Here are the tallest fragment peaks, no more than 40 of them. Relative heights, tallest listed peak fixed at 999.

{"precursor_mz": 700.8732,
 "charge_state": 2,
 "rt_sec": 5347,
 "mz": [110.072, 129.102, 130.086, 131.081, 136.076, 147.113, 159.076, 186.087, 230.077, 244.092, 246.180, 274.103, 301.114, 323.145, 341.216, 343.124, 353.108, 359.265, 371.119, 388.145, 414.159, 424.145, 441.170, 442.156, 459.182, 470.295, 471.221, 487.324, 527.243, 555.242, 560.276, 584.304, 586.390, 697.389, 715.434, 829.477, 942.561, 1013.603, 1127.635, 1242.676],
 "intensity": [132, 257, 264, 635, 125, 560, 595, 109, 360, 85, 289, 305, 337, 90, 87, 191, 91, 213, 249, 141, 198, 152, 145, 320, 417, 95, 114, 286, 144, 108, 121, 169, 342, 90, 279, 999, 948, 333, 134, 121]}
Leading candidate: SADNALNEVQLVK
Certainty: almost certain
Modified residues: none
Chemical formula: C59H101N17O22
Calculated mass: 1399.7307 Da
Explained intensity: 86%
Measured neutral mass: 1399.732 Da
Stretches of unproven order: S1-A2
Matched peaks:
- y(1)-H2O, 129.10
- y(1)-NH3, 130.09
- a(2), 131.08
- y(1), 147.11
- b(2), 159.08
- int. NA, 186.09
- int. DN, 230.08
- int. NE, 244.09
- y(2), 246.18
- b(3), 274.10
- int. ADN, 301.11
- int. VQL, 341.22
- y(3), 359.27
- b(4)-NH3, 371.12
- b(4), 388.15
- b(5)-H2O, 441.17
- b(5)-NH3, 442.16
- b(5), 459.18
- y(4)-NH3, 470.30
- int. NEVQ, 471.22
- y(4), 487.32
- b(6)-NH3, 555.24
- y(5), 586.39
- y(6), 715.43
- y(7), 829.48
- y(8), 942.56
- y(9), 1013.60
- y(10), 1127.64
- y(11), 1242.68

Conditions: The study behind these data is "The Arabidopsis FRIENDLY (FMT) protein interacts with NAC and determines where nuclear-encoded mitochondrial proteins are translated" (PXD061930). The sample is from Arabidopsis thaliana. The study asks which proteins are near the Arabidopsis FRIENDLY (FMT) protein during translation, using TurboID proximity labelling. Seedlings expressing Turbo-FMT or the Turbo-YFP control were labelled with biotin, with or without prior cycloheximide to block translation. Biotinylated proteins were purified and identified by LC-MS/MS. The sample: material: seedlings; time: 8 days growth, 6 h biotin labelling; medium: liquid medium; extract: streptavidin-purified biotinylated proteins, on-bead trypsin digest. Proteins were subjected to digestion with trypsin. These spectra were measured on Q Exactive Plus.